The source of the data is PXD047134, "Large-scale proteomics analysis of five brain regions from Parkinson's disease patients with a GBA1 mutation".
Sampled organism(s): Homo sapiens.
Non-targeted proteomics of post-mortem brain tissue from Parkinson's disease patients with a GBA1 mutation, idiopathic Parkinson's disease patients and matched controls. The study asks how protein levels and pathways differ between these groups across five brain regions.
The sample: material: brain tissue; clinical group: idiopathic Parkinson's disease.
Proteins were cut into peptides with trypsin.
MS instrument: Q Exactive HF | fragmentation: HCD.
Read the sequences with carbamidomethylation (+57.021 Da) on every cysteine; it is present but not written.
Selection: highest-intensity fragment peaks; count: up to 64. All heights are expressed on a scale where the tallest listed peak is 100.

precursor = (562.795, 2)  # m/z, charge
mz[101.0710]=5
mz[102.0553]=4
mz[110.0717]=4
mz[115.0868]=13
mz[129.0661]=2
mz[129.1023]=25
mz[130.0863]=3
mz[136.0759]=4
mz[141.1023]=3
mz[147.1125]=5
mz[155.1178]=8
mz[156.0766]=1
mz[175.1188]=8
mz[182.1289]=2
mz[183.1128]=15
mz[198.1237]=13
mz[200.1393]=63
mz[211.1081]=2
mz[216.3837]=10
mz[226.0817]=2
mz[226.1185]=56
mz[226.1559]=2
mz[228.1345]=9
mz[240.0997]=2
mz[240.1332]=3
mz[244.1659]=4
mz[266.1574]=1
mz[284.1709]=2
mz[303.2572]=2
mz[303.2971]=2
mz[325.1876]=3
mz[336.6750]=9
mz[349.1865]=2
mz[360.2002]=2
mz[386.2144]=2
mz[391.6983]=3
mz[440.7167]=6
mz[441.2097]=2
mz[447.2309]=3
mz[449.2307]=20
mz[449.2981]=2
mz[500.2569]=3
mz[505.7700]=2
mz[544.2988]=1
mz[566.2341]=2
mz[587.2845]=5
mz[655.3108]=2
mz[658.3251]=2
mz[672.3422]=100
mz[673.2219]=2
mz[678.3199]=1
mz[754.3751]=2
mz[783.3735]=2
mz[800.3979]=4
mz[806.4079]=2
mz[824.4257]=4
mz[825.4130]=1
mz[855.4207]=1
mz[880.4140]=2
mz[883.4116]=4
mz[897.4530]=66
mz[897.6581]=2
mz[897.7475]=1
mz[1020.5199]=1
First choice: NLPQPQSGQR
Probability correct: 99%
Modified residues: none; Formula: C46H77N17O16; Explained intensity: 70%; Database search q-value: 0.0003; Precursor neutral mass: 1123.575 Da; Order not shown by the fragments: P5-Q6, G8-Q9
Peaks accounted for:
mz[101.0710]=5 (imm(Q))
mz[102.0553]=4 (unassigned)
mz[110.0717]=4 (unassigned)
mz[115.0868]=13 (unassigned)
mz[129.0661]=2 (unassigned)
mz[129.1023]=25 (unassigned)
mz[130.0863]=3 (unassigned)
mz[136.0759]=4 (unassigned)
mz[141.1023]=3 (unassigned)
mz[147.1125]=5 (unassigned)
mz[155.1178]=8 (unassigned)
mz[156.0766]=1 (unassigned)
mz[175.1188]=8 (y1+)
mz[182.1289]=2 (unassigned)
mz[183.1128]=15 (unassigned)
mz[198.1237]=13 (internal-PQ-CO)
mz[200.1393]=63 (a2+)
mz[211.1081]=2 (b2-NH3+)
mz[216.3837]=10 (unassigned)
mz[226.0817]=2 (unassigned)
mz[226.1185]=56 (internal-PQ)
mz[226.1559]=2 (unassigned)
mz[228.1345]=9 (b2+)
mz[240.0997]=2 (unassigned)
mz[240.1332]=3 (unassigned)
mz[244.1659]=4 (unassigned)
mz[266.1574]=1 (unassigned)
mz[284.1709]=2 (unassigned)
mz[303.2572]=2 (unassigned)
mz[303.2971]=2 (unassigned)
mz[325.1876]=3 (b3+)
mz[336.6750]=9 (y6++)
mz[349.1865]=2 (unassigned)
mz[360.2002]=2 (y3+)
mz[386.2144]=2 (unassigned)
mz[391.6983]=3 (y7-H2O++)
mz[440.7167]=6 (y8-NH3++)
mz[441.2097]=2 (internal-QPQS)
mz[447.2309]=3 (y4+)
mz[449.2307]=20 (y8++)
mz[449.2981]=2 (unassigned)
mz[500.2569]=3 (unassigned)
mz[505.7700]=2 (y9++)
mz[544.2988]=1 (unassigned)
mz[566.2341]=2 (unassigned)
mz[587.2845]=5 (unassigned)
mz[655.3108]=2 (y6-NH3+)
mz[658.3251]=2 (unassigned)
mz[672.3422]=100 (y6+)
mz[673.2219]=2 (unassigned)
mz[678.3199]=1 (unassigned)
mz[754.3751]=2 (unassigned)
mz[783.3735]=2 (y7-NH3+)
mz[800.3979]=4 (y7+)
mz[806.4079]=2 (unassigned)
mz[824.4257]=4 (unassigned)
mz[825.4130]=1 (unassigned)
mz[855.4207]=1 (unassigned)
mz[880.4140]=2 (unassigned)
mz[883.4116]=4 (unassigned)
mz[897.4530]=66 (y8+)
mz[897.6581]=2 (unassigned)
mz[897.7475]=1 (unassigned)
mz[1020.5199]=1 (unassigned)